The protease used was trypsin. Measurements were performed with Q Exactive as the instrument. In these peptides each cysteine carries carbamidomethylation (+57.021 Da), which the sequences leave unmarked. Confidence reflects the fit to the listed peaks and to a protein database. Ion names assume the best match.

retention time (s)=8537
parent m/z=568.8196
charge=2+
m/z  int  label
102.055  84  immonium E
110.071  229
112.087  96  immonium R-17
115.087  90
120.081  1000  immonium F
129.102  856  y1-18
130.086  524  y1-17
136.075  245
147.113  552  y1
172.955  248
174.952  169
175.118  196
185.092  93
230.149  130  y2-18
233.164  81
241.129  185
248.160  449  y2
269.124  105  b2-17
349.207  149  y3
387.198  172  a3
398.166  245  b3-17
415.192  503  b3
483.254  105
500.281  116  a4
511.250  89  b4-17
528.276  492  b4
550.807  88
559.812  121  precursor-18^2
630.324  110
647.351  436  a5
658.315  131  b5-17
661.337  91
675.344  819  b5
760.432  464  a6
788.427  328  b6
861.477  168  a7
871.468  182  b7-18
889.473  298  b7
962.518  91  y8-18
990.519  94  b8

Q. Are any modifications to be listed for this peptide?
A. No modifications to list.

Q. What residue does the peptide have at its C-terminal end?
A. Residue: lysine (K).

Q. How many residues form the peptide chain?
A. A total of 9 residues.

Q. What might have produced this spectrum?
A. REEIFITTK
Chance of being right: 0.99